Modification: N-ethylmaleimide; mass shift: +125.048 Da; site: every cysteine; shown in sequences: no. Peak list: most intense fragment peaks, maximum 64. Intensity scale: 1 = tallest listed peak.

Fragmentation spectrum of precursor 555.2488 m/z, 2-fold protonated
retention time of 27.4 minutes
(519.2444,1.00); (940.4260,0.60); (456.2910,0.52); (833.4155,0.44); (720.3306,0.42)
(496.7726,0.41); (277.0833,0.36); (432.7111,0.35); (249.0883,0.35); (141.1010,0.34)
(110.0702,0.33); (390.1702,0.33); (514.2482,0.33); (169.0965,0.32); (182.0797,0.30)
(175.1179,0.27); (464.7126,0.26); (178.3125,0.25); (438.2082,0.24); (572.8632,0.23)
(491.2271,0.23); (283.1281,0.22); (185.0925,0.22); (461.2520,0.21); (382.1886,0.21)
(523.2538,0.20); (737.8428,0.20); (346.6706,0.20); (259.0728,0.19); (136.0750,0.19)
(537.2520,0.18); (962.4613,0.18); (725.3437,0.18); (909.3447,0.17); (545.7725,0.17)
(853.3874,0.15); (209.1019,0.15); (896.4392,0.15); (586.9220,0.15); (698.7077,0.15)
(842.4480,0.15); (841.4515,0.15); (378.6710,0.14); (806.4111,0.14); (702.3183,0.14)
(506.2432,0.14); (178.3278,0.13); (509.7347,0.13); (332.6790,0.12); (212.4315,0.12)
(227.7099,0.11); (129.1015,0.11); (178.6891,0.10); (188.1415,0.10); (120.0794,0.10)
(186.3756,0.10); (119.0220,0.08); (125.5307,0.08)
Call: M[Oxidation]EITQHATY
Match confidence: 99%
Modifications: oxidation on M1; Chemical formula: C47H72N12O17S; Monoisotopic mass: 1108.4859 Da; Error: -2.6 ppm; Cleavages seen: 7 of 8; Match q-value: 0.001; Protein: 60S ribosomal protein L37a (FGENESH: predicted gene_2.640, A0A061BBT3); Protein positions: 29-37; Taxon: Rhodotorula toruloides; Precursor neutral mass: 1108.483 Da; Termini: one end was not made by the enzyme
Fragment annotation:
182.08 y1
283.13 y2
491.23 y4
720.33 y6
833.42 y7
962.46 y8
277.08 b2
390.17 b3
378.67 b6²⁺
464.71 b8²⁺
702.32 y6-H2O
259.07 b2-H2O
249.09 a2
523.25 precursor-CH4SO²⁺
438.21 int(TQHA)
110.07 imm(H)
136.08 imm(Y)

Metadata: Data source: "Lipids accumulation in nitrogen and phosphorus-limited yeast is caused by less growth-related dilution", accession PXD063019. The study covers Yarrowia lipolytica and Rhodotorula toruloides. Sample details: strain: IFO0880; material: cells; method: label-free data-dependent acquisition, Orbitrap Fusion Lumos. Protease used: trypsin. MS/MS fragmentation: HCD.